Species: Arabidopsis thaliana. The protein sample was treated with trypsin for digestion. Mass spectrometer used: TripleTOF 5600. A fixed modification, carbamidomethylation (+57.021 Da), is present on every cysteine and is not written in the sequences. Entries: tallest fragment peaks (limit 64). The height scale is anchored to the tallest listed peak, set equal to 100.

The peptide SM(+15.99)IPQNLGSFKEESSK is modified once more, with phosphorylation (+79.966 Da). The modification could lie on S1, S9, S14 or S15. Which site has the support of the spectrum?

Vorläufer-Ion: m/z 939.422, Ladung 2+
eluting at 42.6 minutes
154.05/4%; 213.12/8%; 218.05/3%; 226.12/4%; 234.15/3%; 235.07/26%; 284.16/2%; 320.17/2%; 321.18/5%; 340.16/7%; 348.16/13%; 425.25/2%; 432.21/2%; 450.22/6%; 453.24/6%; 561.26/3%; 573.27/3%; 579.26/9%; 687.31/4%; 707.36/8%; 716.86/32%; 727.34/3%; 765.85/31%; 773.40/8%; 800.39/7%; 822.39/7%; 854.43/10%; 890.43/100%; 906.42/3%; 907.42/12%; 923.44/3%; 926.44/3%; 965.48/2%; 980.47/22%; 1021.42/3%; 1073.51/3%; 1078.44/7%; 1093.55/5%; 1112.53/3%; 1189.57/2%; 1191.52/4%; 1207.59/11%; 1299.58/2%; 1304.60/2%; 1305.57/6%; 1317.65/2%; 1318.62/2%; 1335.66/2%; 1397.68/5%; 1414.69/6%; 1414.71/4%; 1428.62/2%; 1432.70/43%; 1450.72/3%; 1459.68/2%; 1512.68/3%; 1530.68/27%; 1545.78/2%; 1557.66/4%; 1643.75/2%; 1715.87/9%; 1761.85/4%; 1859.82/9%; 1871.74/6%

When tested against y5 at 579.26, y6 at 707.36 and y7 at 854.43, the placement at S9 holds and the placement at S14 does not. For y5 at 579.26, y6 at 707.36 and y7 at 854.43, S9 gives a match and placement on S15 gives none. Compatible with b2 at 235.07, y13^2 at 765.85 and y13 at 1530.68: S9. Not compatible: S1. site: S9 | peptide: SM(+15.99)IPQNLGS(+79.97)FKEESSK.

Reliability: 0.99
Marked peaks: y2 234.15, y3 321.18, y4 450.22, y5 579.26, y6 707.36, y7 854.43, y8 1021.42, y9 1078.44, y10 1191.52, y11 1305.57, y13 1530.68, y13^2 765.85, y14 1643.75, y14^2 822.39, b2 235.07, b3 348.16, b5 573.27, b6 687.31, b7 800.39, b11 1299.58, b12 1428.62, b13 1557.66, y4-H2O 432.21, y5-H2O 561.26, y8-H3PO4 923.44, y9-H3PO4 980.47, y10-H3PO4 1093.55, y11-H3PO4 1207.59, y12-H3PO4 1335.66, y13-H3PO4 1432.70, y13-H2O 1512.68, y13-H3PO4^2 716.86, y14-H3PO4 1545.78, y14-H3PO4^2 773.40, b3-CH4SO 284.16, b9-H3PO4 926.44, b10-H3PO4 1073.51, b13-H3PO4 1459.68, a3 320.17, p-H3PO4^2 890.43, p-CH4SO^2 907.42, PQ internal 226.12, PQN internal 340.16, IPQN internal 453.24